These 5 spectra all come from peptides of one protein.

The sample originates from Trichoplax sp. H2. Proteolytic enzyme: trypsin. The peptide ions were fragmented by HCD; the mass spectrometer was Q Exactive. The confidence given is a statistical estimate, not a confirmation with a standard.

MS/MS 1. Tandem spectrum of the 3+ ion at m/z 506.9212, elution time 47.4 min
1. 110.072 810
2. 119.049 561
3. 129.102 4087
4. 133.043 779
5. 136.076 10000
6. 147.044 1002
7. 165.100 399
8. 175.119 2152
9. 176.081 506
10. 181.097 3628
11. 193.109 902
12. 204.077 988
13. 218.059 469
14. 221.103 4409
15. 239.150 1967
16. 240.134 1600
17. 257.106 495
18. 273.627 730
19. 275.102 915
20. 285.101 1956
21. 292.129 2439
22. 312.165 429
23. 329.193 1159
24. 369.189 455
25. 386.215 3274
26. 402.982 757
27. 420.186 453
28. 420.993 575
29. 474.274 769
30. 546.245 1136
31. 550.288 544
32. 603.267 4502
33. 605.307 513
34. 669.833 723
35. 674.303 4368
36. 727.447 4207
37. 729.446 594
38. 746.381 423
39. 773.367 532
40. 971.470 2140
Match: YQQKPTVAGC[Carbamidomethyl]GPGR
Reliability: confident, 99%
Peak assignments:
- 136.08: imm. Y
- 603.27: y6+
- 674.30: y7+
- 386.22: y4+
- 292.13: b2+
- 175.12: y1+
- 971.47: y10+
- 329.19: y3+
- 546.25: y5+
- 275.10: b2-NH3+
- 133.04: imm. C(cam)
- 273.63: y5++
- 669.83: y13-NH3++
- 550.29: y11++
- 773.37: y8+
- 605.31: y12-H2O++
- 218.06: int. GC[Carbamidomethyl]
- 369.19: y4-NH3+
- 420.19: b3+
- 312.17: y3-NH3+
- 746.38: b6+
- 165.10: y3++

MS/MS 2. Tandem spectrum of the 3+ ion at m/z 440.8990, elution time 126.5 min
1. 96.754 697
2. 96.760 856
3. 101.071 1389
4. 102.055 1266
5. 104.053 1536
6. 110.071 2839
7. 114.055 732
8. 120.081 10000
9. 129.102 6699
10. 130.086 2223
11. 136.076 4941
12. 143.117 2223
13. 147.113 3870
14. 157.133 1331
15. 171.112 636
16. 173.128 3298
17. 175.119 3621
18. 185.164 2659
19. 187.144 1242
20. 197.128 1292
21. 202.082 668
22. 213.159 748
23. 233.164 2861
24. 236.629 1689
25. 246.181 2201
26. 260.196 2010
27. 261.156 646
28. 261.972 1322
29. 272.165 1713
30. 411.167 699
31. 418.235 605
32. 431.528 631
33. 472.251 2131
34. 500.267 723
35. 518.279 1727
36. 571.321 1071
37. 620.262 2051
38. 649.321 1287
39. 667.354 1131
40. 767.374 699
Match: SLRDVTMEELK
Reliability: confident, 99%
Peak assignments:
- 129.10: y1-H2O+
- 147.11: y1+
- 173.13: a2+
- 130.09: y1-NH3+
- 472.25: b4+
- 260.20: y2+
- 518.28: y4+
- 236.63: b4++
- 104.05: imm. M
- 649.32: y5+
- 102.06: imm. E
- 571.32: b5+
- 500.27: y4-H2O+

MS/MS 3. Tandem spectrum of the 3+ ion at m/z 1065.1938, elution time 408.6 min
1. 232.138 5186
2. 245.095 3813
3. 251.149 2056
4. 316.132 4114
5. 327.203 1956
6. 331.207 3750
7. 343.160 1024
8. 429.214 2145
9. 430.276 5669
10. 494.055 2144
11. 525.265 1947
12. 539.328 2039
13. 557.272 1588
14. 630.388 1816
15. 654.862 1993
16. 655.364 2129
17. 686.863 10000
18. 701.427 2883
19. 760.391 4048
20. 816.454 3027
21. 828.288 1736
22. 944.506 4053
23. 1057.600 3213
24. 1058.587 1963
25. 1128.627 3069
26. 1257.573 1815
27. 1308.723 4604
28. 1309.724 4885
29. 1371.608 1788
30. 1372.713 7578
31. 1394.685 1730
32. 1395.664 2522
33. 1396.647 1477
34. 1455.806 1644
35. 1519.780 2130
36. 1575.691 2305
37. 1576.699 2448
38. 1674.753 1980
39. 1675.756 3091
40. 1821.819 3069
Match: VNLIGEHTDYNDGFVFPM[Oxidation]ALQDATVVVGR
Reliability: confident, 99%
Peak assignments:
- 686.86: y13++
- 1372.71: y13+
- 430.28: y4+
- 232.14: y2+
- 1309.72: y13-CH4SO+ isotope
- 1308.72: y13-CH4SO+
- 316.13: int. PM[Oxidation]A
- 944.51: y9+
- 760.39: y14++
- 245.10: int. PM[Oxidation]
- 331.21: y3+
- 1057.60: y10+
- 1675.76: b15+ isotope
- 1128.63: y11+
- 1821.82: b16+
- 816.45: y8+
- 701.43: y7+
- 1576.70: b14+ isotope
- 1575.69: b14+
- 429.21: int. PM[Oxidation]AL
- 1519.78: y14+
- 655.36: y13-CH4SO++ isotope
- 654.86: y13-CH4SO++
- 1674.75: b15+
- 327.20: b3+
- 630.39: y6+
- 1371.61: b12+
- 557.27: int. PM[Oxidation]ALQ

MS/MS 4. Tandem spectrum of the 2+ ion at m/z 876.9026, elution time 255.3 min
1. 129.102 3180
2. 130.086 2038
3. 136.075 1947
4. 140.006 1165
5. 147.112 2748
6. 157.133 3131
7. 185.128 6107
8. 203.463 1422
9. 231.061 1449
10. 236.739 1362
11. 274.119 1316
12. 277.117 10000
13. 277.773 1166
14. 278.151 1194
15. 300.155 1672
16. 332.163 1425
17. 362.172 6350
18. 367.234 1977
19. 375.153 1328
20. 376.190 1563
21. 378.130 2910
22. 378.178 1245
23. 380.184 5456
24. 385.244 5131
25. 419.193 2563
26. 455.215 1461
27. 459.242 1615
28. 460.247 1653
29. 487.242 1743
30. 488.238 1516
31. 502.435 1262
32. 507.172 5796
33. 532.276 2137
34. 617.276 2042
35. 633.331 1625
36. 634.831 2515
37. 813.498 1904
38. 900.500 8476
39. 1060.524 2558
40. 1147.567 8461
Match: DDFEVSC[Carbamidomethyl]PELDTVVK
Reliability: confident, 99%
Peak assignments:
- 900.50: y8+
- 1147.57: y10+
- 507.17: b4+
- 129.10: y1-H2O+
- 378.13: b3+
- 147.11: y1+
- 1060.52: y9+
- 130.09: y1-NH3+
- 455.22: int. PELD
- 231.06: b2+

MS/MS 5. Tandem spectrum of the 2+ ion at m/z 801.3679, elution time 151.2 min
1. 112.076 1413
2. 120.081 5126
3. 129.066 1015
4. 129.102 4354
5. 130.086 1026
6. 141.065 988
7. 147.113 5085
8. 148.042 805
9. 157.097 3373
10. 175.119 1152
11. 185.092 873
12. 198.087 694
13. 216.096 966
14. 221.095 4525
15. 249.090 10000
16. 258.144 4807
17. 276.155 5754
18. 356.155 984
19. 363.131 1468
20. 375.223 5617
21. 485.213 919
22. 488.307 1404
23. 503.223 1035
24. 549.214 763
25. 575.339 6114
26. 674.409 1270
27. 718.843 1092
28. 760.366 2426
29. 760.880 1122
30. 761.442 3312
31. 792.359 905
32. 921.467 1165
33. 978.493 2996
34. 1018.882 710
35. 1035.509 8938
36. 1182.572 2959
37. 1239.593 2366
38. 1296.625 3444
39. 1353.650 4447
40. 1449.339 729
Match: M[Oxidation]TGGGFGGC[Carbamidomethyl]SVSLVEK
Reliability: confident, 99%
Peak assignments:
- 249.09: b2+
- 1035.51: y10+
- 575.34: y5+
- 276.16: y2+
- 375.22: y3+
- 120.08: imm. F
- 147.11: y1+
- 258.14: y2-H2O+
- 221.10: a2+
- 1353.65: y14+
- 129.10: y1-H2O+
- 1296.63: y13+
- 761.44: y7+
- 978.49: y9+
- 1182.57: y11+
- 1239.59: y12+
- 363.13: b4+
- 488.31: y4+
- 674.41: y6+
- 921.47: y8+
- 718.84: y15-H2O++
- 503.22: b6-CH4SO+
- 130.09: y1-NH3+
- 356.16: b5-CH4SO+
- 216.10: int. TGG
- 792.36: prec-H2O++
- 185.09: b2-CH4SO+
- 549.21: b6-H2O+
- 198.09: int. TGG-H2O

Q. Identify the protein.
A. Galactokinase (TRIADDRAFT_53667, B3RPU6, Trichoplax adhaerens).

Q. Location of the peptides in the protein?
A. YQQKPTVAGCGPGR (18-31), VNLIGEHTDYNDGFVFPMALQDATVVVGR (32-60), SLRDVTMEELK (249-259), DDFEVSCPELDTVVK (312-326), MTGGGFGGCSVSLVEK (339-354).

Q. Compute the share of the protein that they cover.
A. Covered residues: 85/390 (22%).